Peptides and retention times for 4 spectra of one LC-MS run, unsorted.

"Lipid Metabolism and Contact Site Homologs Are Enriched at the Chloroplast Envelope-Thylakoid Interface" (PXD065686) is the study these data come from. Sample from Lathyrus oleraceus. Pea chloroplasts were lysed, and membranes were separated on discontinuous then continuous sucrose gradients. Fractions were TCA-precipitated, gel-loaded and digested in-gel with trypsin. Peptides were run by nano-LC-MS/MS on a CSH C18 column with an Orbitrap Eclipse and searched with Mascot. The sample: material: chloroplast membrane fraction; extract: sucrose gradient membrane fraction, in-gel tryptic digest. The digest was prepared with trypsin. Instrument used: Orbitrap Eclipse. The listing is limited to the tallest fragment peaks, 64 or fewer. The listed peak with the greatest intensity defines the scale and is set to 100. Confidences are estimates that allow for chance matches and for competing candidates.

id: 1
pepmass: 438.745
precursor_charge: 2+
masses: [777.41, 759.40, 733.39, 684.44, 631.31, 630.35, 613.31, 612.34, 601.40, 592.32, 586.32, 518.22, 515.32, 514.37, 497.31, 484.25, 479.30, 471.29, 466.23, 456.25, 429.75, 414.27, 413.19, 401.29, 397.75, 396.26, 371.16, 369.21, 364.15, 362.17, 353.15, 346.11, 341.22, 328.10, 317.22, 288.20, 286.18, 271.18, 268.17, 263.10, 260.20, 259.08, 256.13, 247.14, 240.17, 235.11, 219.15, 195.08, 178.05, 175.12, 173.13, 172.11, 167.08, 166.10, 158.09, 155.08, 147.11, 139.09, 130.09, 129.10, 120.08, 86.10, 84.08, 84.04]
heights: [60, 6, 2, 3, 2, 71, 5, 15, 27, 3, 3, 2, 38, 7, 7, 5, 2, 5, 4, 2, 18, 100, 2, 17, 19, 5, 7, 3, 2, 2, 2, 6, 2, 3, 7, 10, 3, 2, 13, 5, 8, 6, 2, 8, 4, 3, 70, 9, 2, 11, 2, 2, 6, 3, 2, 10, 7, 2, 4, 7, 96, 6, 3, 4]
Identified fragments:
mz,ion
147.11,y1 +K
260.20,y2 +L
317.22,y3 +G
414.27,y4 +P
515.32,y5 +T
630.35,y6 +D
777.41,y7 +F
247.14,b2 +VF
362.17,b3 +D
129.10,y1-H2O
130.09,y1-NH3
396.26,y4-H2O
497.31,y5-H2O
612.34,y6-H2O
759.40,y7-H2O
219.15,a2
155.08,int. PG
235.11,int. FD-CO
256.13,int. TPG
263.10,int. FD
268.17,int. PGL
364.15,int. FDT
369.21,int. TPGL
371.16,int. DTPG
84.08,imm. K-NH3
86.10,imm. L/I
120.08,imm. F
Best match: VFDTPGLK (confident)
Recorded at 42.3 min

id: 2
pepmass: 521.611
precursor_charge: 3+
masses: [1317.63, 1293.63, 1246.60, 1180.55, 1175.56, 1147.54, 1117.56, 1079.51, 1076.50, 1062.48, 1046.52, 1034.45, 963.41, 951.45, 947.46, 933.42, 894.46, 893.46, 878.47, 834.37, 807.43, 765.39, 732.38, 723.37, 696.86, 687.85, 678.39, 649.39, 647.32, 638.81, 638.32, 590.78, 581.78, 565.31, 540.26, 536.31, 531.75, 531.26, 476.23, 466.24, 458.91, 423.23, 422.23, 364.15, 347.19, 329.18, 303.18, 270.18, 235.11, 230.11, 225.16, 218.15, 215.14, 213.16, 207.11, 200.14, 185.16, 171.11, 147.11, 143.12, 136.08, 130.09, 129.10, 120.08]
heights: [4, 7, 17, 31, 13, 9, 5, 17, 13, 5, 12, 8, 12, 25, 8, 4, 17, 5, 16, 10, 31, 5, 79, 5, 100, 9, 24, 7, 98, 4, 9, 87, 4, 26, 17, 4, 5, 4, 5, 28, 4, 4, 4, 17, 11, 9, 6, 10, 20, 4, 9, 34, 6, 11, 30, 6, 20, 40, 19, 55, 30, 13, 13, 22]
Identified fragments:
mz,ion
147.11,y1 +K
218.15,y2 +A
347.19,y3 +E
765.39,y6 +RFD
951.45,y8 +GE
476.23,y8++
1079.51,y9 +Q
540.26,y9++
1180.55,y10 +T
590.78,y10++
1293.63,y11 +L
647.32,y11++
696.86,y12++ +V
732.38,y13++ +A
171.11,b2 +VA
270.18,b3 +V
129.10,y1-H2O
130.09,y1-NH3
200.14,y2-H2O
329.18,y3-H2O
1062.48,y9-NH3
531.26,y9-H2O++
531.75,y9-NH3++
581.78,y10-H2O++
638.32,y11-H2O++
638.81,y11-NH3++
687.85,y12-H2O++
723.37,y13-H2O++
143.12,a2
185.16,int. VL-CO
213.16,int. VL
215.14,int. LT
230.11,int. TQ
120.08,imm. F
Best match: VAVLTQGERFDEAK (confident)
Recorded at 43.2 min

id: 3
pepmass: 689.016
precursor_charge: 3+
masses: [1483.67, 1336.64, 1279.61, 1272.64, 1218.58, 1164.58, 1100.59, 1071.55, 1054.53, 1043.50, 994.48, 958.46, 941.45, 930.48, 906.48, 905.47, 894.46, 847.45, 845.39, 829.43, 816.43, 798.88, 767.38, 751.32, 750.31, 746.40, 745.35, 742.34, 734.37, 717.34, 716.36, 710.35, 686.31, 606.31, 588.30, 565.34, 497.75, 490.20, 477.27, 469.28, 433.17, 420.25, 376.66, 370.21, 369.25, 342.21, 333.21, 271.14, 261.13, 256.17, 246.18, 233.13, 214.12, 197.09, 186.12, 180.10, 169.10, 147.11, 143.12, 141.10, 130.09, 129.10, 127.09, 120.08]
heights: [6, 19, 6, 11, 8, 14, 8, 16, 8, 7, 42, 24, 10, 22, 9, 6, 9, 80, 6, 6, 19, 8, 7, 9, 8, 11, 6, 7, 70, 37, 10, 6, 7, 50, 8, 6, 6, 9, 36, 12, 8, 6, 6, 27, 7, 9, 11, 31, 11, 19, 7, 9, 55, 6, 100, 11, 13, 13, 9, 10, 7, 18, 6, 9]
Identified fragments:
mz,ion
147.11,y1 +K
246.18,y2 +V
333.21,y3 +S
420.25,y4 +S
477.27,y5 +G
606.31,y6 +E
734.37,y7 +Q
847.45,y8 +I
994.48,y9 +M(+15.99)
497.75,y9++
1164.58,y11 +GL
1279.61,y12 +D
1336.64,y13 +G
1483.67,y14 +M(+15.99)
742.34,y14++
798.88,y15++ +L
214.12,b2 +NV
271.14,b3 +G
370.21,b4 +V
469.28,b5 +V
958.46,b10
1071.55,b11 +L
1218.58,b12 +M(+15.99)
129.10,y1-H2O
130.09,y1-NH3
588.30,y6-H2O
716.36,y7-H2O
717.34,y7-NH3
829.43,y8-H2O
930.48,y9-CH4SO
1100.59,y11-CH4SO
1272.64,y13-CH4SO
197.09,b2-NH3
565.34,b6-NH3
1054.53,b11-NH3
186.12,a2
342.21,a4
233.13,int. LM(+15.99)-CO
256.17,int. VGV
261.13,int. LM(+15.99)
369.25,int. GVVL
433.17,int. LM(+15.99)GD
Best match: NVGVVLM(+15.99)GDGLM(+15.99)IQEGSSVK (confident)
Recorded at 76.1 min

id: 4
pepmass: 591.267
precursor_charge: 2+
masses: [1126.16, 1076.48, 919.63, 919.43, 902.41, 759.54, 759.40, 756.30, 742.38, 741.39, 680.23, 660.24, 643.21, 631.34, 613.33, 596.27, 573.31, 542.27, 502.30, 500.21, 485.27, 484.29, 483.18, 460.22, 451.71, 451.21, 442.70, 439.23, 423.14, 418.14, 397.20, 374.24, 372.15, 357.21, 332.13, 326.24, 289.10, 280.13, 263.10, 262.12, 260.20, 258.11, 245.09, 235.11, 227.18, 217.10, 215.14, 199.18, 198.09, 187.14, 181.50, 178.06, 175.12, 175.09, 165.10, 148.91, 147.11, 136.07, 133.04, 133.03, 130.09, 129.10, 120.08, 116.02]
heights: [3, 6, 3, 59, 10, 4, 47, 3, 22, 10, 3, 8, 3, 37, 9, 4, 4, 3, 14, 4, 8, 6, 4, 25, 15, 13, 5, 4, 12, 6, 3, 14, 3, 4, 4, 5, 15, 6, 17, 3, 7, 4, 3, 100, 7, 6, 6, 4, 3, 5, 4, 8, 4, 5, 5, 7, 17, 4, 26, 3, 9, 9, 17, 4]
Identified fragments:
mz,ion
147.11,y1 +K
260.20,y2 +I
374.24,y3 +N
502.30,y4 +Q
631.34,y5 +E
759.40,y6 +Q
919.43,y7 +C(+57.02)
460.22,y7++
263.10,b2 +DF
423.14,b3 +C(+57.02)
680.23,b5 +QE
129.10,y1-H2O
130.09,y1-NH3
357.21,y3-NH3
485.27,y4-NH3
613.33,y5-H2O
741.39,y6-H2O
742.38,y6-NH3
902.41,y7-NH3
451.21,y7-H2O++
451.71,y7-NH3++
245.09,b2-H2O
235.11,a2
258.11,int. QE
289.10,int. C(+57.02)Q
372.15,int. EQN
418.14,int. C(+57.02)QE
500.21,int. QEQN
120.08,imm. F
133.04,imm. C(cam)
Best match: DFC(+57.02)QEQNIK (confident)
Recorded at 26.6 min